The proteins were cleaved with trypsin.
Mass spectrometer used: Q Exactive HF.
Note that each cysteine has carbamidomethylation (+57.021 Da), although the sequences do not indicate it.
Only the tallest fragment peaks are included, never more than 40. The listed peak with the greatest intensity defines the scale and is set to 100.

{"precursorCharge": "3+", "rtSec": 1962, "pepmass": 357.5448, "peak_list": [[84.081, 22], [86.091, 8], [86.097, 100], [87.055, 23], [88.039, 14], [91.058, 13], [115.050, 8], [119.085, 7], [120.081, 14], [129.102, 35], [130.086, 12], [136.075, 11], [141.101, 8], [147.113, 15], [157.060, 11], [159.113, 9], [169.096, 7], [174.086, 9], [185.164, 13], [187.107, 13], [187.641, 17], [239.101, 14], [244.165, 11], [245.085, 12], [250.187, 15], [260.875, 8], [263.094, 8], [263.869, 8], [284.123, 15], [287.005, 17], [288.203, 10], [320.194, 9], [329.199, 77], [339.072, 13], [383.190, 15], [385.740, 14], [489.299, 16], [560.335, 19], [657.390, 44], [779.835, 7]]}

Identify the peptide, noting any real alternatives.
* NSVLPADVKK - high

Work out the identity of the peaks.
K-NH3 immonium at 84.081; L/I immonium at 86.097; a1 at 87.055; D immonium at 88.039; y1-H2O at 129.102; y1-NH3 at 130.086; PA-CO internal at 141.101; y1 at 147.113; SV-CO internal at 159.113; PA internal at 169.096; a2 at 174.086; SV internal at 187.107; y3++ at 187.641; b3-NH3 at 284.123; y6-H2O++ at 320.194; y6++ at 329.199; PADV internal at 383.190; y7++ at 385.740; y4 at 489.299; y5 at 560.335; y6 at 657.390

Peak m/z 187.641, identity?
At m/z 187.641 the ion is y3++, which denotes the last 3 residues (VKK), charge 2+.